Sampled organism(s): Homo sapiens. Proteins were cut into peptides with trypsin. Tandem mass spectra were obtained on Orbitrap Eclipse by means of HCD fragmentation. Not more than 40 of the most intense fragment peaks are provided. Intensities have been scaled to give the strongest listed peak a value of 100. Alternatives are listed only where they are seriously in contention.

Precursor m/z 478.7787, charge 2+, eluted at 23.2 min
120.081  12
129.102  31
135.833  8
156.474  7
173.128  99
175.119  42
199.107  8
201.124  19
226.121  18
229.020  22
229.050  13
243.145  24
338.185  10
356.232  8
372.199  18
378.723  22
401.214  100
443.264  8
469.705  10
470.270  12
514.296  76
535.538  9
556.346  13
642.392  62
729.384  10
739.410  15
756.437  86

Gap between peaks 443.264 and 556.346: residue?
That is a gap of 113.082, so it matches leucine or isoleucine (L/I) (residue mass 113.084).

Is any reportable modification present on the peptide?
None to report.

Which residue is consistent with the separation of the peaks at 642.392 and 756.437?
gap=114.045; residue=asparagine (N); residue mass=114.043

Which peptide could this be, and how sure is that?
SLNKIPER - 0.99

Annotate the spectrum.
173.128 = a2 | 175.119 = y1 | 201.124 = b2 | 243.145 = int(NK) | 356.232 = int(LNK) | 378.723 = y6++ | 401.214 = y3 | 443.264 = b4 | 470.270 = precursor-NH3++ | 514.296 = y4 | 556.346 = b5 | 642.392 = y5 | 739.410 = y6-NH3 | 756.437 = y6